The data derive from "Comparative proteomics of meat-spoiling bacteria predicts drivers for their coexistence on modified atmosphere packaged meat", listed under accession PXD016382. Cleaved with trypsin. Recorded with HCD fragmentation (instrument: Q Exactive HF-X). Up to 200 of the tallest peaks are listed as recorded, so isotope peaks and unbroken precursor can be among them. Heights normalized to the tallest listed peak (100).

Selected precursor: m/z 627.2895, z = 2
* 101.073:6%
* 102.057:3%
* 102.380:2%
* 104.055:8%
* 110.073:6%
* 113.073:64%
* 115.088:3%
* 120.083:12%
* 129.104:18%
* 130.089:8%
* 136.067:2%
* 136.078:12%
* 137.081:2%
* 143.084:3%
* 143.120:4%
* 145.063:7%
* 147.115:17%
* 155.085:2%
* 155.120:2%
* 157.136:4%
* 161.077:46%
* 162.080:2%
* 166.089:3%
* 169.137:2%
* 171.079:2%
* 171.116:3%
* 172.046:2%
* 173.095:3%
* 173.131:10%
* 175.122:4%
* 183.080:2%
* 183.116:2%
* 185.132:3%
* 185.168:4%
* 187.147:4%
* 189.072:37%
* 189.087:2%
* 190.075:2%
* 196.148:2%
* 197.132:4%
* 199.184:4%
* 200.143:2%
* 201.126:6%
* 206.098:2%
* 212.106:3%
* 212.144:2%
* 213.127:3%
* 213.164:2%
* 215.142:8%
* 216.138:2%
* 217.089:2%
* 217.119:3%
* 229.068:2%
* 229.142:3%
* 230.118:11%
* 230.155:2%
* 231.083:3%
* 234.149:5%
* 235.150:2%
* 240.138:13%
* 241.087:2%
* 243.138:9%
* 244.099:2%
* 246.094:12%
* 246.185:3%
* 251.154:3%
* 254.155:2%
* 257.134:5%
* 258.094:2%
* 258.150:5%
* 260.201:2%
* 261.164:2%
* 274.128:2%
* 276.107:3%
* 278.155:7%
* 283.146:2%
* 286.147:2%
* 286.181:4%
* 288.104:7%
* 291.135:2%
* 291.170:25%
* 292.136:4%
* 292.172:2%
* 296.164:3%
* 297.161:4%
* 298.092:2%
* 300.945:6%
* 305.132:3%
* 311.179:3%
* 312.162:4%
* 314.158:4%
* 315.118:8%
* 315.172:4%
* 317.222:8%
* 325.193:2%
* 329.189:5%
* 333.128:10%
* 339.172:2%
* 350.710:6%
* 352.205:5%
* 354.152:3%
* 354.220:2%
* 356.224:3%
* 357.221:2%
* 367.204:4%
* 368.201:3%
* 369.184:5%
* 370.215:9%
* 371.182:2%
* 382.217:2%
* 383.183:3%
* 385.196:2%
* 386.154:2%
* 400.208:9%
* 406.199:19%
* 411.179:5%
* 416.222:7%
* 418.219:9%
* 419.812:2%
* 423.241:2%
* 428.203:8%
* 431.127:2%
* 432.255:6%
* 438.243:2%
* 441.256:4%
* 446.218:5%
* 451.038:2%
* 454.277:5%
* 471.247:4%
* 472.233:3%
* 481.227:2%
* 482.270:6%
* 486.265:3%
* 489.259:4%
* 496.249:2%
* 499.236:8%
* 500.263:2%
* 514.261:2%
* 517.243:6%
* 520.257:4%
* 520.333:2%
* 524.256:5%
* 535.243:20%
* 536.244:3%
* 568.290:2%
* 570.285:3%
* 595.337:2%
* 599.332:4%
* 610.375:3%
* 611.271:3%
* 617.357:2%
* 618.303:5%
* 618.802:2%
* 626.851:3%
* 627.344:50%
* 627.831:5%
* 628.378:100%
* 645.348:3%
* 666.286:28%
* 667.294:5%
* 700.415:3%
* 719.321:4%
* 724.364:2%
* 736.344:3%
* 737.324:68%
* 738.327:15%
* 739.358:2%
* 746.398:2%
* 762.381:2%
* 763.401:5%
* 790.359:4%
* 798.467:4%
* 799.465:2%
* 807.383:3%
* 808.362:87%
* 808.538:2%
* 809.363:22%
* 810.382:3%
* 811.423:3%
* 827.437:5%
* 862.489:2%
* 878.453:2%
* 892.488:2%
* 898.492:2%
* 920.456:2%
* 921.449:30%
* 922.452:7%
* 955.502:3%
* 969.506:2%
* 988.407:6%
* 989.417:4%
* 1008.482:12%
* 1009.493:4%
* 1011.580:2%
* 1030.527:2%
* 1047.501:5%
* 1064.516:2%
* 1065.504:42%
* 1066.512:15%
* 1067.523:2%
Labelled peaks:
102.057 → imm(E)
104.055 → imm(M)
115.088 → internal-AA-CO
129.104 → y1-H2O
130.089 → y1-NH3
143.084 → internal-AA
145.063 → internal-GS
147.115 → y1
157.136 → internal-LA-CO
161.077 → a2
162.080 → a2 iso1
173.131 → internal-SL-CO
183.116 → internal-SL-H2O
185.132 → internal-LA
189.072 → b2
190.075 → b2 iso1
201.126 → internal-SL
216.138 → y2-H2O
217.119 → y2-NH3
234.149 → y2
235.150 → y2 iso1
240.138 → internal-GSL-H2O
246.094 → b3
258.094 → internal-MGS-H2O
258.150 → internal-GSL
274.128 → internal-AAM
276.107 → internal-MGS
291.170 → y3
292.172 → y3 iso1
305.132 → a4
315.118 → b4-H2O
329.189 → internal-GSLA
333.128 → b4
406.199 → y4
418.219 → a5
428.203 → b5-H2O
446.218 → b5
499.236 → b6-H2O
535.243 → y5
536.244 → y5 iso1
666.286 → y6
667.294 → y6 iso1
737.324 → y7
738.327 → y7 iso1
808.362 → y8
809.363 → y8 iso1
921.449 → y9
922.452 → y9 iso1
1008.482 → y10
1009.493 → y10 iso1
1047.501 → y11-H2O
1065.504 → y11
1066.512 → y11 iso1
1067.523 → y11 iso2
Best candidate: GMGSLAAMEN(deam)GSK (confidence 0.99)
Modified residues: deamidation on N10
Molecular formula: C49H84N14O20S2
Monoisotopic mass: 1252.5428 Da
Mass error: +17.3 ppm
Matched intensity: 49%
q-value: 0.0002
Protein match: Inosine-5'-monophosphate dehydrogenase (guaB, A0A1D2KFH5)
Position in protein: 390-402
Residues whose order the peaks leave open: G1-M2